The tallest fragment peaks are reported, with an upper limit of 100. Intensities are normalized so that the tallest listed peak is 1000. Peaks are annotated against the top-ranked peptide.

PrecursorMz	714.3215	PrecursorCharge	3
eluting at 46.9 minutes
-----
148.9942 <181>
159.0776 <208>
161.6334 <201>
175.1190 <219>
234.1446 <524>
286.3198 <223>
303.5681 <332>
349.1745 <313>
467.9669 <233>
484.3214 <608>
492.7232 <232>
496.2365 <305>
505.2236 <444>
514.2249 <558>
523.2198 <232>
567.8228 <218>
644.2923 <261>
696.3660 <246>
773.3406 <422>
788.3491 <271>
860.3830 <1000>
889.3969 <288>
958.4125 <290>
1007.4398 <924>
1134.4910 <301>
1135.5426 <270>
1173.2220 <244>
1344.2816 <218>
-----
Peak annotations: 234.1446 (y2); 349.1745 (y3); 496.2365 (y4); 523.2198 (b11-H2O 2+); 644.2923 (b6); 773.3406 (y6); 788.3491 (b8); 860.3830 (y7); 889.3969 (b9); 958.4125 (b10-H2O); 1007.4398 (y8); 1134.4910 (b12)
Putative peptide: KGEQNSSGTSSAFSNYFN(+0.98)SK 0.90
Mods: deamidation on N18
Molecular formula: C90H133N25O36
Bonds covered: 9 of 19
Protein match: DAB adaptor protein 2 (DAB2, F1N371)
Species: Bos taurus
Neutral mass: 2139.943 Da
Stretches of unproven order: K1-S6, S7-G8, S10-A12, N15-Y16, S19-K20

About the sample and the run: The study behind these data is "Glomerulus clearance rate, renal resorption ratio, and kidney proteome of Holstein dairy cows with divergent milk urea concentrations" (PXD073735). The sample under study is from Bos taurus. Conditions of this sample: strain: German Holstein; material: kidney cortex and medulla; medium: total mixed ration, 15% crude protein. The proteins had been digested by trypsin. Instrument used: Q Exactive HF.